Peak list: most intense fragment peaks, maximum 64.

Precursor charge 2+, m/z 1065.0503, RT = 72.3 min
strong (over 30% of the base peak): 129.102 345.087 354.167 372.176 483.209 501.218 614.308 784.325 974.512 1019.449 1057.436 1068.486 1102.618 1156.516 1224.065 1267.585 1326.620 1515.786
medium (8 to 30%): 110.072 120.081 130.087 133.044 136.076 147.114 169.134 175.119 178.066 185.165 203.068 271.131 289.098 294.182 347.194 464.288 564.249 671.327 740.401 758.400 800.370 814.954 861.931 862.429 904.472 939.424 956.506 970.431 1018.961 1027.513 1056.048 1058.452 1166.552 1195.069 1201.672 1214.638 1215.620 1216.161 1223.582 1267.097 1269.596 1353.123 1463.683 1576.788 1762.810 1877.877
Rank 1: (fo)-ELTELGEQVKPHFEGIFK
Probability: 0.90
Mods: formylation on the N-terminus
Elemental formula: C98H149N23O30
Calculated monoisotopic mass: 2128.0841 Da
Intensity explained: 49%
Backbone bonds with an ion: 14 of 17
From protein: Apolipoprotein A-Ib (apoa1b, A0A0R4IKF0)
Position in protein: 231-248
Precursor neutral mass: 2128.086 Da
Stretches of unproven order: E1-L2, P11-H12, F13-E14
Fragment ions: 974.512 y8; 483.209 b4-H2O; 501.218 b4; 354.167 b3-H2O; 1515.786 y13; 1102.618 y9; 129.102 y1-H2O; 614.308 b5; 372.176 b3; 294.182 y2; 147.114 y1; 814.954 y14^2; 758.400 y13^2; 671.327 b6; 1056.048 p-H2O^2; 464.288 y4; 271.131 b2; 1201.672 y10; 862.429 b15^2 isotope; 740.401 y6; 800.370 b7; 120.081 immonium F; 861.931 b15^2; 956.506 y8-H2O; 1027.513 b9; 110.072 immonium H; 130.087 y1-NH3

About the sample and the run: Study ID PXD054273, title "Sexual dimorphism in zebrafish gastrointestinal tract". Source organism: Danio rerio. Label-free proteomics of the zebrafish gastrointestinal tract to identify proteins underlying sexual dimorphism in digestion, absorption and drug metabolism. The digesting enzyme was trypsin. Spectra from Q Exactive HF, fragmentation method HCD.